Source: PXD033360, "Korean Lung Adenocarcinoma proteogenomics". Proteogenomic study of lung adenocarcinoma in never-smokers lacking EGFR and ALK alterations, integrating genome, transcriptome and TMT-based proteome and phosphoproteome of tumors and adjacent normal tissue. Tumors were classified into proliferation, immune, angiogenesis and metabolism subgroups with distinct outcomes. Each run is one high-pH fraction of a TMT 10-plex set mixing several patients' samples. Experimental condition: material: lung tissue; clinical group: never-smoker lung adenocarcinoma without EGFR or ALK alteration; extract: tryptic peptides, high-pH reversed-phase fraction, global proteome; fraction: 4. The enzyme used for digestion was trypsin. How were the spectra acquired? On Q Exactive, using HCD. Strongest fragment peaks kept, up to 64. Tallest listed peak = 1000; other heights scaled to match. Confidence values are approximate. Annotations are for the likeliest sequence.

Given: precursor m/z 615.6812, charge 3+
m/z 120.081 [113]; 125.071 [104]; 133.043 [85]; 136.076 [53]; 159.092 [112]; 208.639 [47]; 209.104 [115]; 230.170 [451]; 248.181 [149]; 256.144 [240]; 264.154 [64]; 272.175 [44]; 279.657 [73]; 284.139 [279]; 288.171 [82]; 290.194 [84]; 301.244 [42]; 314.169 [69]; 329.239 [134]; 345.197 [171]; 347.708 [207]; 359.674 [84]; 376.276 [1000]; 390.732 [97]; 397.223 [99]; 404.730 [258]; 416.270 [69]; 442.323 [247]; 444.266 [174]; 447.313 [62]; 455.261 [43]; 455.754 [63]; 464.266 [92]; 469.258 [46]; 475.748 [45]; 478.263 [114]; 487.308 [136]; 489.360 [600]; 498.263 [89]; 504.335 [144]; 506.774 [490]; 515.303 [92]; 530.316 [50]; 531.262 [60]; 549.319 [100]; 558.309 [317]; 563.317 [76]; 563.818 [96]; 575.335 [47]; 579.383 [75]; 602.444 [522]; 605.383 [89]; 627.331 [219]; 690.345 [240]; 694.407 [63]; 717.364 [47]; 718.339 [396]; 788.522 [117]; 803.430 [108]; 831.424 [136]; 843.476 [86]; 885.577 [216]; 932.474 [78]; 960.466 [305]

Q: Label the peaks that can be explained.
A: [(376.276, "y1+ +K(tmt)"), (489.360, "y2+ +I"), (602.444, "y3+ +L"), (788.522, "y4+ +W"), (885.577, "y5+ +P"), (345.197, "b1+ +(tmt)-D"), (444.266, "b2+ +V"), (558.309, "b3+ +N"), (718.339, "b4+ +C(cam)"), (831.424, "b5+ +L"), (960.466, "b6+ +E"), (416.270, "a2+"), (530.316, "a3+"), (690.345, "a4+"), (803.430, "a5+"), (932.474, "a6+"), (256.144, "int PW-CO"), (284.139, "int PW"), (397.223, "int PWL"), (133.043, "C(cam) immonium"), (159.092, "W immonium"), (230.170, "tag ion")]

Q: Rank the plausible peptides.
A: (tmt)-DVNC(cam)LEPWLIK(tmt)
Confidence: near certain, 99%

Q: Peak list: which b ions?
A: b1, b2, b3, b4, b5 and b6.